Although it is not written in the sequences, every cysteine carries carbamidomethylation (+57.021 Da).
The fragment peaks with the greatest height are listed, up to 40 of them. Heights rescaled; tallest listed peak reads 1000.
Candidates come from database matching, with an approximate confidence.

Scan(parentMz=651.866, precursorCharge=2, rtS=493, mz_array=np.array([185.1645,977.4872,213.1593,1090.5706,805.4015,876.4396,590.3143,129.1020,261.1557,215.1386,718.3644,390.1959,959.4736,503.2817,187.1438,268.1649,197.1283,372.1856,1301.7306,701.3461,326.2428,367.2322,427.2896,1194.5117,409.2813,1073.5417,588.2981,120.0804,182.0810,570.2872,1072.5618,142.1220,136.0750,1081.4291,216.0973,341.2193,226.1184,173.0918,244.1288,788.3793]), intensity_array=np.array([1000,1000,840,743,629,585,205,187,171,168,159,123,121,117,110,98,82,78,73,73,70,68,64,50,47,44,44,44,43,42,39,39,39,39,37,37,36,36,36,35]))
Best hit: LVITASQSLENK - 99%
Modifications: none
Calculated mass: 1301.7191 Da
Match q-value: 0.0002
Explained peaks:
261.16,y2 +NK
390.20,y3 +E
503.28,y4 +L
590.31,y5 +S
718.36,y6 +Q
805.40,y7 +S
876.44,y8 +A
977.49,y9 +T
1090.57,y10 +I
213.16,b2 +LV
326.24,b3 +I
427.29,b4 +T
129.10,y1-H2O
244.13,y2-NH3
372.19,y3-H2O
701.35,y6-NH3
788.38,y7-NH3
959.47,y9-H2O
1072.56,y10-H2O
1073.54,y10-NH3
409.28,b4-H2O
185.16,a2
173.09,int TA
187.14,int IT-CO
197.13,int IT-H2O
215.14,int IT
216.10,int SQ

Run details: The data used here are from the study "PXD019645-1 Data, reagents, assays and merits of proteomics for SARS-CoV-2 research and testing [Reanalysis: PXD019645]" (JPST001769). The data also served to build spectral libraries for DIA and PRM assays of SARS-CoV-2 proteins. Protein digestion was performed with trypsin. Instrument used: Orbitrap Fusion Lumos.